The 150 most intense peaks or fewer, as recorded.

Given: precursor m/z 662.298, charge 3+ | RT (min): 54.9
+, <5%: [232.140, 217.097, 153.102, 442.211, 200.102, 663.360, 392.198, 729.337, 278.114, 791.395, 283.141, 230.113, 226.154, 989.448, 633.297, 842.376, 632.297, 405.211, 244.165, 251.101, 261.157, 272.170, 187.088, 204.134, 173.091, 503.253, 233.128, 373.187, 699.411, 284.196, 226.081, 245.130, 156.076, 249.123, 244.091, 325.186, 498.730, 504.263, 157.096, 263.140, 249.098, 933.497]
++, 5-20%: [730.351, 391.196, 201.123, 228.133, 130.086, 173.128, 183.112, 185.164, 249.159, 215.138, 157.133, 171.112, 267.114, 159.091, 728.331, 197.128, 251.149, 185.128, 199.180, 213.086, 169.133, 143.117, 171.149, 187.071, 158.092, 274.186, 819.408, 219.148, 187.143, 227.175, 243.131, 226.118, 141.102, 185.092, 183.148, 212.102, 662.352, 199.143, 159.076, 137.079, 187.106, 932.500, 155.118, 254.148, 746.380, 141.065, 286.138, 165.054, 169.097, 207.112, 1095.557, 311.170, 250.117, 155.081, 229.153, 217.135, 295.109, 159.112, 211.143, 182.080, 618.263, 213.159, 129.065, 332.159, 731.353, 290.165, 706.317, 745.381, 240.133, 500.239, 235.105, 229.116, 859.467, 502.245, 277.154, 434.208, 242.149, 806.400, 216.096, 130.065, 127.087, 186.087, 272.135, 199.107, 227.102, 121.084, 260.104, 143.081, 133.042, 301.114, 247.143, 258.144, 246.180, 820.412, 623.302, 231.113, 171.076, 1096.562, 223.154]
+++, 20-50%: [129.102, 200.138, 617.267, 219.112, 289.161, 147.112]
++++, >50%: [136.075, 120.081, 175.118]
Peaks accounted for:
m/z 120.081: imm. F
m/z 121.084: imm. F M+1
m/z 158.092: y1-NH3
m/z 175.118: y1
m/z 434.208: b7²⁺
m/z 498.730: b8²⁺
m/z 500.239: y4
m/z 502.245: b4
m/z 503.253: b4 M+1
m/z 617.267: b5
m/z 728.331: y6
m/z 729.337: y6 M+1
m/z 730.351: b6
m/z 731.353: b6 M+1
m/z 842.376: y7
m/z 989.448: y8
Best candidate: MRVDDLHEFNPMMGHR, probability 90%
Calculated monoisotopic mass: 1983.8866 Da
Share of listed intensity explained: 17%
Bonds covered: 9 of 15
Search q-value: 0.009
Neutral mass: 1983.872 Da
Order taken from the database: M1-D4, P11-M12, M13-H15

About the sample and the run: Bead-beating in TEAB/NaDOC/B-PER, TCA precipitation, urea, DTT/IAA, trypsin digestion, HLB SPE; nanoLC C18 150-min gradient on Q Exactive Plus, DDA top10 HCD. Sample details: organism: wastewater treatment plant microbial community; extract: total protein, tryptic peptides. For digestion, trypsin was used. The mass spectrometer used was Q Exactive Plus, with HCD as the fragmentation method.